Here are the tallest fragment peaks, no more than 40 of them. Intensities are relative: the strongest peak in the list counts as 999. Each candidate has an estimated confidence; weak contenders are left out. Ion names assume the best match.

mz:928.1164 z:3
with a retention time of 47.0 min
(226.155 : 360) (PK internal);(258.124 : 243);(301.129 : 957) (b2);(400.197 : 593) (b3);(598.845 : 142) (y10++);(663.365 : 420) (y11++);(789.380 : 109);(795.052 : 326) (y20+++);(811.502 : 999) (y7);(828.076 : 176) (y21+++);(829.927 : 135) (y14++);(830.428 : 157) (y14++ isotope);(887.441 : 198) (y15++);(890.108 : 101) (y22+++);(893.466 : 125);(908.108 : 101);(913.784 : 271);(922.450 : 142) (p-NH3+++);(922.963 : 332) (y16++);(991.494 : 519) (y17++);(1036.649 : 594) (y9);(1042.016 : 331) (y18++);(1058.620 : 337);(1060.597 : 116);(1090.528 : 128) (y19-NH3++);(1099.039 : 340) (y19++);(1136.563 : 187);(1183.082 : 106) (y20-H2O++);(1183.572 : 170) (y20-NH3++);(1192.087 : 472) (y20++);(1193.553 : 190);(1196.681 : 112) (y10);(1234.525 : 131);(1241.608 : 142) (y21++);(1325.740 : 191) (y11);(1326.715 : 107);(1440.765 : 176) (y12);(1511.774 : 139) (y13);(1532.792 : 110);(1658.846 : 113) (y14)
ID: (carb)-AWVWNTHADFADEC(cam)PKPELLAIR
Match confidence: very strong
Elemental formula: C126H184N34O36S
Calculated mass: 2781.3333 Da
From protein: Ran-specific GTPase-activating protein (RANBP1, P43487)
Position in protein: 119-141
Order not fixed by the main ion series: P15-K16, P17-R23

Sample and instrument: This sample is of Homo sapiens origin. Experimental condition: run type: fraction series; strain: Hep3B; material: cells; health: hepatocellular carcinoma; method: Q Exactive, data-dependent LC-MS/MS; fraction: fraction 11. Precursors were fragmented using HCD.